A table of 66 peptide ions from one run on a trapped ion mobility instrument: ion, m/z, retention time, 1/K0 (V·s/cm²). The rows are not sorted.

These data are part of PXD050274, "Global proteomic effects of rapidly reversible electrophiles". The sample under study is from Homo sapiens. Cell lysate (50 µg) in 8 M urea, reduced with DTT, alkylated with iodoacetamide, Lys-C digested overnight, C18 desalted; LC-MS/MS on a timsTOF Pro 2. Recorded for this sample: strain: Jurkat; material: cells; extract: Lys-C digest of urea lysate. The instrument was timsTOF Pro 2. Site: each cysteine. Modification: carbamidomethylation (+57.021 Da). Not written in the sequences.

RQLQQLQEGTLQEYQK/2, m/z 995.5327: 25.7 min, 1/K0 1.135
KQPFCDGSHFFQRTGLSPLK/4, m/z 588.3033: 30.6 min, 1/K0 0.856
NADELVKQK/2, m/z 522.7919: 15.7 min, 1/K0 0.854
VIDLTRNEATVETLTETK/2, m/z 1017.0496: 33.3 min, 1/K0 1.221
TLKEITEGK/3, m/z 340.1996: 18.3 min, 1/K0 0.725
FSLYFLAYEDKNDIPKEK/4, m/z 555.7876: 38.1 min, 1/K0 0.831
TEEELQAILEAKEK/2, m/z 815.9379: 32.2 min, 1/K0 1.112
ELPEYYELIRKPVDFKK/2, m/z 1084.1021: 33.5 min, 1/K0 1.252
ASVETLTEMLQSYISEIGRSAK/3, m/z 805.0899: 54.9 min, 1/K0 1.035
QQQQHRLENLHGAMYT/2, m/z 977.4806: 21.8 min, 1/K0 1.133
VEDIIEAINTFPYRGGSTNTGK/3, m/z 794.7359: 43.3 min, 1/K0 0.995
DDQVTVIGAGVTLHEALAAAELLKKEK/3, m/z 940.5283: 44.6 min, 1/K0 1.208
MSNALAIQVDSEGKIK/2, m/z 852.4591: 29.2 min, 1/K0 1.156
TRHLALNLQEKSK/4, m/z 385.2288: 18.7 min, 1/K0 0.733
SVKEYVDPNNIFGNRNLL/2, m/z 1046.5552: 39.6 min, 1/K0 1.206
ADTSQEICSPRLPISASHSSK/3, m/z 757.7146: 25.9 min, 1/K0 0.975
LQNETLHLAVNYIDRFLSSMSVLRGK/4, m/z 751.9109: 54.3 min, 1/K0 0.967
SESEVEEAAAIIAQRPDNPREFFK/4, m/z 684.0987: 39.0 min, 1/K0 0.934
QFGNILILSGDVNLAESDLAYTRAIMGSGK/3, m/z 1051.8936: 51.6 min, 1/K0 1.211
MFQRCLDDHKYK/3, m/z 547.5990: 18.5 min, 1/K0 0.821
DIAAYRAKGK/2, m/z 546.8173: 15.2 min, 1/K0 0.877
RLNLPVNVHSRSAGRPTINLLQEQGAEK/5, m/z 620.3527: 28.9 min, 1/K0 0.935
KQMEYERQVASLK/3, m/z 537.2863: 21.5 min, 1/K0 0.846
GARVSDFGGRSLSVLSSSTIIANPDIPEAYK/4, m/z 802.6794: 38.7 min, 1/K0 1.061
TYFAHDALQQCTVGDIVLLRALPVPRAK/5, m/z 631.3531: 41.3 min, 1/K0 0.920
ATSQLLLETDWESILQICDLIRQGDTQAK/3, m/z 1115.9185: 54.1 min, 1/K0 1.214
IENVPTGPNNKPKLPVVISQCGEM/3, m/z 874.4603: 33.6 min, 1/K0 0.975
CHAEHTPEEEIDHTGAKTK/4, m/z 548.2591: 15.2 min, 1/K0 0.820
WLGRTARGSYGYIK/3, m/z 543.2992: 24.4 min, 1/K0 0.876
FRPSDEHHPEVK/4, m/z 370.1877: 15.0 min, 1/K0 0.714
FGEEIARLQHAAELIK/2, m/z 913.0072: 36.7 min, 1/K0 1.179
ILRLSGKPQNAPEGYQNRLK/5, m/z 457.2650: 23.0 min, 1/K0 0.833
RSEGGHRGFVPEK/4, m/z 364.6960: 13.8 min, 1/K0 0.714
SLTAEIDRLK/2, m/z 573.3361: 28.7 min, 1/K0 0.941
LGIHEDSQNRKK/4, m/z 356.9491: 12.0 min, 1/K0 0.716
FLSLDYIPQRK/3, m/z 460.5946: 33.0 min, 1/K0 0.753
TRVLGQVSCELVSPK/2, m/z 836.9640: 28.4 min, 1/K0 1.133
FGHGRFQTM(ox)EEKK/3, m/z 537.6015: 14.6 min, 1/K0 0.805
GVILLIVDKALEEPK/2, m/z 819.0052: 44.5 min, 1/K0 1.163
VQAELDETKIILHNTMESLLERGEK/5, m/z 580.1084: 43.1 min, 1/K0 0.886
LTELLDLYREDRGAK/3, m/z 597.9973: 32.4 min, 1/K0 0.858
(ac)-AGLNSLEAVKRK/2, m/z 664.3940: 26.6 min, 1/K0 0.978
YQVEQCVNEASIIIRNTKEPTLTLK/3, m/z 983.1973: 38.0 min, 1/K0 1.148
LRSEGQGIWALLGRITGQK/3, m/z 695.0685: 44.3 min, 1/K0 0.992
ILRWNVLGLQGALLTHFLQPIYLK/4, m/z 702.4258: 53.6 min, 1/K0 0.965
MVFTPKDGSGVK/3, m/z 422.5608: 22.4 min, 1/K0 0.796
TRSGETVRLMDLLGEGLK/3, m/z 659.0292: 38.6 min, 1/K0 0.864
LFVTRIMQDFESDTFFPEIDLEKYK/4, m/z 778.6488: 50.8 min, 1/K0 1.013
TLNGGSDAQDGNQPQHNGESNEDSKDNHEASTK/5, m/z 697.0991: 13.7 min, 1/K0 0.900
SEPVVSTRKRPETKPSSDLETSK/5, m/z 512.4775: 16.7 min, 1/K0 0.831
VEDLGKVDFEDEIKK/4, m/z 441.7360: 29.3 min, 1/K0 0.759
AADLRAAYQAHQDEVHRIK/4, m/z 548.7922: 22.0 min, 1/K0 0.828
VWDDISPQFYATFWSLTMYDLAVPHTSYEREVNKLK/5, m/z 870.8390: 53.7 min, 1/K0 1.038
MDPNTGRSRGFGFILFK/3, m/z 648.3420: 36.9 min, 1/K0 0.875
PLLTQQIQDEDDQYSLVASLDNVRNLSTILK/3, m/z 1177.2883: 50.0 min, 1/K0 1.269
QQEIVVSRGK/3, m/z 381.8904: 16.9 min, 1/K0 0.710
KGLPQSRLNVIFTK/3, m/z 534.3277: 28.9 min, 1/K0 0.840
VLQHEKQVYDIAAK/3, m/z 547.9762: 21.6 min, 1/K0 0.830
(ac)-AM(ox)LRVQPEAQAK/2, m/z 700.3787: 24.5 min, 1/K0 1.020
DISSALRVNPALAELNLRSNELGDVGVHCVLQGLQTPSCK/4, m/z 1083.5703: 45.2 min, 1/K0 1.207
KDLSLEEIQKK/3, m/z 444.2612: 21.7 min, 1/K0 0.773
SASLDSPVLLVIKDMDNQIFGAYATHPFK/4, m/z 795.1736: 54.7 min, 1/K0 1.027
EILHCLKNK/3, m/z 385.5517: 18.2 min, 1/K0 0.721
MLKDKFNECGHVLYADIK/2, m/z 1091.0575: 28.1 min, 1/K0 1.252
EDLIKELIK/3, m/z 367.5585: 29.7 min, 1/K0 0.748
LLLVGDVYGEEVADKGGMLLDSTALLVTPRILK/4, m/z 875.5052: 51.8 min, 1/K0 1.137